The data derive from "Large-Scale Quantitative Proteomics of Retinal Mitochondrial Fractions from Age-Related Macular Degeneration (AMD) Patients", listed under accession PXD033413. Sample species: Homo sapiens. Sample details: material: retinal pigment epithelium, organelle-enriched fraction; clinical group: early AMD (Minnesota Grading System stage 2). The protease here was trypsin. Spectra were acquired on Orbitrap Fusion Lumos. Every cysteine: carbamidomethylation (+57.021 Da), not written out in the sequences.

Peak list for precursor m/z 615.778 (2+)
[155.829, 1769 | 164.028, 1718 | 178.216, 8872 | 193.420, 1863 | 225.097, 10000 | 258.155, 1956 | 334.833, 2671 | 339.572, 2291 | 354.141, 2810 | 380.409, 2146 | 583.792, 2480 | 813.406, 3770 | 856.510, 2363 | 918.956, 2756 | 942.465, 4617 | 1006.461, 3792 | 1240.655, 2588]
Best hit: SHEAQVQEM[Oxidation]R - 60%; alternatively something else - 40%
Observed mass: 1229.541 Da
Peak annotations:
| m/z | ion |
|---|---|
| 225.097 | b2 |
| 942.465 | y8-64 |
| 1006.461 | y8 |
| 354.141 | b3 |
| 258.155 | y2-64 |